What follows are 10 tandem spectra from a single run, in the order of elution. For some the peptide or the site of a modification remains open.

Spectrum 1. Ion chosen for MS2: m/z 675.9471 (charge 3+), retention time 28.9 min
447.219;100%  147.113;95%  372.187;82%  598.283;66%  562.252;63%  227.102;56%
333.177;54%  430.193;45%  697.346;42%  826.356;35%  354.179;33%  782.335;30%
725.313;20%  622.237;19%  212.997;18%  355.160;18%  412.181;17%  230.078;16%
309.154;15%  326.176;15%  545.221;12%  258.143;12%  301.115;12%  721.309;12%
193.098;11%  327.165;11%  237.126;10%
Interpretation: unassigned
Precursor neutral mass: 2024.819 Da

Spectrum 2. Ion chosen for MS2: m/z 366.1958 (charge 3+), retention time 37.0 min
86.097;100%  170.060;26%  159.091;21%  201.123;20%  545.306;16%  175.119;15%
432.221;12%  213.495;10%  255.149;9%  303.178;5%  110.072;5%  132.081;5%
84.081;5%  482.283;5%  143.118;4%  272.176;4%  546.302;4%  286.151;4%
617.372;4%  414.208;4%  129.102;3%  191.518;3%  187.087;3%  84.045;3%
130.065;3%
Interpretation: LSLHVDEAGR
P(correct): 0.70
Precursor neutral mass: 1095.566 Da
Peak labels: y1 at 175.119, y3 at 303.178, y4 at 432.221, b2 at 201.123, y3-NH3 at 286.151, y4-H2O at 414.208, Imm-E-H2O at 84.045, Imm-L/I at 86.097, Imm-H at 110.072

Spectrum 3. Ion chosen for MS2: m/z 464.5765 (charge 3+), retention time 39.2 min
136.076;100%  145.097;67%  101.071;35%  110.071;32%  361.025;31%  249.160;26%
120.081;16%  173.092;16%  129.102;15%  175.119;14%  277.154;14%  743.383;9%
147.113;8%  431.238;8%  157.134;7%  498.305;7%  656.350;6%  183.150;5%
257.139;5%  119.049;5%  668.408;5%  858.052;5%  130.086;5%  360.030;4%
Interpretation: unassigned
Precursor neutral mass: 1390.708 Da

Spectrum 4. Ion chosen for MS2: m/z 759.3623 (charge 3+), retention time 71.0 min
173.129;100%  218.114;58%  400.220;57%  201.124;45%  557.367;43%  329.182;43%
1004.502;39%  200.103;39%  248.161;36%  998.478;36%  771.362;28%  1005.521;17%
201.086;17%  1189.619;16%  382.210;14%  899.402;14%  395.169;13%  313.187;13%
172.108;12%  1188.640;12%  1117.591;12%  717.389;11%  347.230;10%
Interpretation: none found
Precursor neutral mass: 2275.065 Da
Seems to contain ions of: SLQAIDATC[+57.0215]PLVTK/2 at m/z 758.91, with b2 at 201.124, y2 at 248.161, b3 at 329.182, y3 at 347.230, b4 at 400.220, y5 at 557.367, y9 at 1004.502, y10 at 1117.591

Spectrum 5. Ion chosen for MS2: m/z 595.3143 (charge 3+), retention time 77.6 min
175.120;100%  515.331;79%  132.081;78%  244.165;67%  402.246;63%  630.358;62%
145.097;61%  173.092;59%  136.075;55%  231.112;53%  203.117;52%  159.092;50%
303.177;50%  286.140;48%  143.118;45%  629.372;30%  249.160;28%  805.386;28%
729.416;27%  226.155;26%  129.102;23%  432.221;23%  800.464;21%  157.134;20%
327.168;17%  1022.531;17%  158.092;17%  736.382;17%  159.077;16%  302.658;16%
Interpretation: no confident match
Precursor neutral mass: 1782.921 Da

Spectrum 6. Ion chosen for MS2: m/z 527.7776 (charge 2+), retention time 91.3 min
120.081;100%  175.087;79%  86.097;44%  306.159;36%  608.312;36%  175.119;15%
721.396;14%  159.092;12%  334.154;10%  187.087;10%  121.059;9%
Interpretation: FWLGAGFTR
P(correct): 0.85
Modifications: none; Chemical formula: C52H71N13O11; Monoisotopic mass: 1053.5396 Da; Bond coverage: 3 of 8; Precursor neutral mass: 1053.541 Da
Peak labels: y1 at 175.119, y6 at 608.312, y7 at 721.396, b2 at 334.154, a2 at 306.159, Imm-L/I at 86.097, Imm-F at 120.081, Imm-W at 159.092

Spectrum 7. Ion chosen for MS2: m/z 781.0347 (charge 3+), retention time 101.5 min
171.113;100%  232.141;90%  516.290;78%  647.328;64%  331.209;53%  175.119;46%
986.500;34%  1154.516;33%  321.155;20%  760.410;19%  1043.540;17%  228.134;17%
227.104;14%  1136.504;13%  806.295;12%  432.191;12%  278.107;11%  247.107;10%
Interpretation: no peptide assigned
Precursor neutral mass: 2340.082 Da

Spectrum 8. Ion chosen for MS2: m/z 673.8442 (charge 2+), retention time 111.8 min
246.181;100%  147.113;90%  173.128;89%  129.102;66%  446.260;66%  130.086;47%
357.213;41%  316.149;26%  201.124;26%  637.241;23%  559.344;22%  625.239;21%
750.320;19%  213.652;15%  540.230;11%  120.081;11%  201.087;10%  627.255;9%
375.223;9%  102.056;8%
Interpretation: unknown
Precursor neutral mass: 1345.674 Da

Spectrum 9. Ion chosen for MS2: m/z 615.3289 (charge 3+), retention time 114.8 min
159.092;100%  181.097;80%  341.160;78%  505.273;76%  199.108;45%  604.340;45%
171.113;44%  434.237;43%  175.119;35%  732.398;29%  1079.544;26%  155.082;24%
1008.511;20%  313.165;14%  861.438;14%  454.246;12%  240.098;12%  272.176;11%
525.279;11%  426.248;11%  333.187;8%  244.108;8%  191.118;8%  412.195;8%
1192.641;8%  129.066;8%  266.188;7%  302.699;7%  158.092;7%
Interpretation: none found
Precursor neutral mass: 1842.965 Da

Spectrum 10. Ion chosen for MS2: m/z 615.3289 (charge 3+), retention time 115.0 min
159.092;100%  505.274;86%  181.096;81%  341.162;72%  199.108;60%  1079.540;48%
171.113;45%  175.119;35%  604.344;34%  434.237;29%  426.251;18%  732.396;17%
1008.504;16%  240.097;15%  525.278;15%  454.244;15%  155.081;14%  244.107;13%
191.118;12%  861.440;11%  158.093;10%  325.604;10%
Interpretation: no reliable match
Precursor neutral mass: 1842.965 Da

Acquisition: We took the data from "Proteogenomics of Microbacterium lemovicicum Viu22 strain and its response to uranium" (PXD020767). organism=Microbacterium sp. LEw-1055. Proteins separated by SDS-PAGE, bands sliced and digested with trypsin; peptides analysed by nanoLC-MS/MS on a Q Exactive HF with a 180-min gradient. Sample conditions: strain: Viu22. Proteins were digested with trypsin. Spectrometer: Q Exactive HF.